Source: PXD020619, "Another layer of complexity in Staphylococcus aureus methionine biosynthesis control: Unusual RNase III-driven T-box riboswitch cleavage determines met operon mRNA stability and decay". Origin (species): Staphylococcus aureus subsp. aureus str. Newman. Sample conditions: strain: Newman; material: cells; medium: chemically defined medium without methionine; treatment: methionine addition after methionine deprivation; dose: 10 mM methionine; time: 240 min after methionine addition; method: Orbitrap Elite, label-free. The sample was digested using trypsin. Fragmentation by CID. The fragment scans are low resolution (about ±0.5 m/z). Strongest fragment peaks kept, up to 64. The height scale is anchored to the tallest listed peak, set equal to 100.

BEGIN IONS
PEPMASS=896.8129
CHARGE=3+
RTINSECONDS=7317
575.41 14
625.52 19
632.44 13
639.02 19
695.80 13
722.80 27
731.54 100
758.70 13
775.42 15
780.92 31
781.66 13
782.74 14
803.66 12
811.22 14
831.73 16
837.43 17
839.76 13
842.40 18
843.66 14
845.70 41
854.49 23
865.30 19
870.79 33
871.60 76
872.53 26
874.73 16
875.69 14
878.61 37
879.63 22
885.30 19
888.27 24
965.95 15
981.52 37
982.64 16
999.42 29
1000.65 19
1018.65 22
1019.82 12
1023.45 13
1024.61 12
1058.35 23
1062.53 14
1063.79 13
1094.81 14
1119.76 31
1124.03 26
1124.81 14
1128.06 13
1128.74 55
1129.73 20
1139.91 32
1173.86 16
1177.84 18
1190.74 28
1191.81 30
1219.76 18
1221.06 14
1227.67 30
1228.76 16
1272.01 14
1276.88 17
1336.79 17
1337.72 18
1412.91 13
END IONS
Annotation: 871.60 -> y7; 999.42 -> y8 +Q; 1128.74 -> y9 +E; 1227.67 -> y10 +V; 1412.91 -> y12 +NA; 625.52 -> b6; 1177.84 -> b11; 1276.88 -> b12 +V; 639.02 -> b12^2; 731.54 -> b14^2 +NA; 780.92 -> b15^2 +V; 845.70 -> b16^2 +E; 1058.35 -> b20^2; 1139.91 -> b21^2 +Y; 1272.01 -> b23^2 +YT; 854.49 -> y15^2 or y7-NH3; 981.52 -> b9 or y8-H2O; 872.53 -> y7 iso1; 1129.73 -> y9 iso1; 1228.76 -> y10 iso1
Interpretation: [Carbamidomethyl]-LGLGNIDKLPVVNAVEQPEAYYTK - 40%; else LGLGNIDK[Carbamidomethyl]LPVVNAVEQPEAYYTK - 10%; else LGLGNID[Carbamidomethyl]KLPVVNAVEQPEAYYTK - 5%
The fragments leave the site open.
Neutral mass: 2687.417 Da